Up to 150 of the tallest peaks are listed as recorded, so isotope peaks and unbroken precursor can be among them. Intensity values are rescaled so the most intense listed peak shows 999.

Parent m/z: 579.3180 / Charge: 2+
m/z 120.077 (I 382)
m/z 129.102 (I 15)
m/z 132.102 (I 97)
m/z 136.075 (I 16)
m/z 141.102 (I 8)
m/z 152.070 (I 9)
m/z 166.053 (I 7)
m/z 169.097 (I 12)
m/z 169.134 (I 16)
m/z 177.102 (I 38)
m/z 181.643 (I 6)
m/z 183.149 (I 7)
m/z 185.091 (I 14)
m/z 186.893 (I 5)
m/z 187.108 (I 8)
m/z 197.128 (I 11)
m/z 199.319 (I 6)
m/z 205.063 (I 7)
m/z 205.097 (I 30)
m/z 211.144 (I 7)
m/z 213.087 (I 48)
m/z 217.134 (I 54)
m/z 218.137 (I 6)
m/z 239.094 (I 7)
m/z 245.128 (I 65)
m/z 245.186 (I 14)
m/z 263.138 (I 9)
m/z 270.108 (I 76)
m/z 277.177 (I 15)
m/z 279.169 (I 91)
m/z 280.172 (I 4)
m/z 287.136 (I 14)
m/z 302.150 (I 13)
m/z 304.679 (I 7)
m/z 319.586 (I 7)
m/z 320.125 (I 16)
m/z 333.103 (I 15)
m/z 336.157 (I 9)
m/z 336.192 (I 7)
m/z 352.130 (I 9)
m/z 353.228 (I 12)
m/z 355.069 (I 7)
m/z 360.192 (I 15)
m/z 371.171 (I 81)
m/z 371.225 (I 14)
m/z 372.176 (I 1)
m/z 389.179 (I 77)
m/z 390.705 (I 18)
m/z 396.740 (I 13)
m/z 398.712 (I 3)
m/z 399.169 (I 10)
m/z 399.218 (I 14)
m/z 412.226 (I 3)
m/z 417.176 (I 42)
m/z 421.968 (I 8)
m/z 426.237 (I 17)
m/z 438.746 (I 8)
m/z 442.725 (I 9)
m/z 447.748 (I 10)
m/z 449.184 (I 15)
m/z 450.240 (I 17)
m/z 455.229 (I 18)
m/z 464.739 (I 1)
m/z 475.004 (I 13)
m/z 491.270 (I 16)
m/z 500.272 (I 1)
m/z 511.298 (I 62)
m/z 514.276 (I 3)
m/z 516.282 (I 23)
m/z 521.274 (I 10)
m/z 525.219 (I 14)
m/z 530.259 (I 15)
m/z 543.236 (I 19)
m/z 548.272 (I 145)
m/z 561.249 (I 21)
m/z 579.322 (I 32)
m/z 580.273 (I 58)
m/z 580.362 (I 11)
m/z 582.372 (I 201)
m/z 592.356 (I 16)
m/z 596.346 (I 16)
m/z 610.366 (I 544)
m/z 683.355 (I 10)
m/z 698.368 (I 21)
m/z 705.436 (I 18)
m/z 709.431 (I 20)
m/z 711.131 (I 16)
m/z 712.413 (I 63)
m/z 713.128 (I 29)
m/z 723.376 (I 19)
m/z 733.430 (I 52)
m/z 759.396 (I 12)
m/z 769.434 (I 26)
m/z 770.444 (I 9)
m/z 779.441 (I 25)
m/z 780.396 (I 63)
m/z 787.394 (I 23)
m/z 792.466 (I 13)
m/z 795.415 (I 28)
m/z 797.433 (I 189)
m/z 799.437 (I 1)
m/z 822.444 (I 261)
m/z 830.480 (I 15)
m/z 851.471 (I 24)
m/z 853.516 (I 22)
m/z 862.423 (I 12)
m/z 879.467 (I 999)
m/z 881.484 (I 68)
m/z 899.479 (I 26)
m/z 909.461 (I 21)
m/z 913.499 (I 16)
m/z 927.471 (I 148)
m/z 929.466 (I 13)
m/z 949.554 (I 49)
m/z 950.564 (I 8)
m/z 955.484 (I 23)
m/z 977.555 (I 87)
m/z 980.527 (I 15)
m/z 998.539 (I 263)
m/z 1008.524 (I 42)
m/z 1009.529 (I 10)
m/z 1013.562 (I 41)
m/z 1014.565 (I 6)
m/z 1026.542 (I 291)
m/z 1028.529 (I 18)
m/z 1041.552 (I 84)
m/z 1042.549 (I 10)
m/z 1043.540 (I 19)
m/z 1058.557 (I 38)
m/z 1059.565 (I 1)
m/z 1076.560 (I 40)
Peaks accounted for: 132.10 [y1], 279.17 [y2], 336.19 [y3], 548.27 [y5], 1058.56 [y10], 197.13 [b2], 353.23 [b3], 511.30 [b5], 610.37 [b6], 822.44 [b8], 879.47 [b9], 1026.54 [b10], 530.26 [y5-H2O], 787.39 [y8-H2O], 521.27 [y10-NH3++], 592.36 [b6-H2O], 1008.52 [b10-H2O], 169.13 [a2], 582.37 [a6], 851.47 [a9], 998.54 [a10], 579.32 [parent++], 169.10 [internal SV-H2O], 177.10 [internal GF-CO], 185.09 [internal PD-CO], 187.11 [internal SV], 205.10 [internal GF], 213.09 [internal PD], 270.11 [internal PDG], 320.13 [internal DGF], 417.18 [internal PDGF], 280.17 [y2 M+1], 1009.53 [b10-H2O M+1], 1059.57 [y10 M+1]
Possible identities: {"VPRASVPDGFL": "99%"}
Monoisotopic mass: 1156.6241 Da; Mass error: -2.3 ppm; Matched intensity: 57%; Cleavages seen: 8 of 10; Protein: Macrophage migration inhibitory factor (MIF, P14174); Taxon: Homo sapiens; Observed mass: 1156.621 Da

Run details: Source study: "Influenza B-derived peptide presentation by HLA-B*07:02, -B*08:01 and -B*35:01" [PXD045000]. Source species: Homo sapiens. Sample details: strain: C1R.B*07:02; material: B-lymphoblastoid cells; genotype: transfected with HLA-B*07:02; treatment: uninfected; extract: HLA class I peptides immunopurified with W6/32 antibody; fraction: pool 2. There was no protease digestion in this experiment. The mass spectrometer was Q Exactive.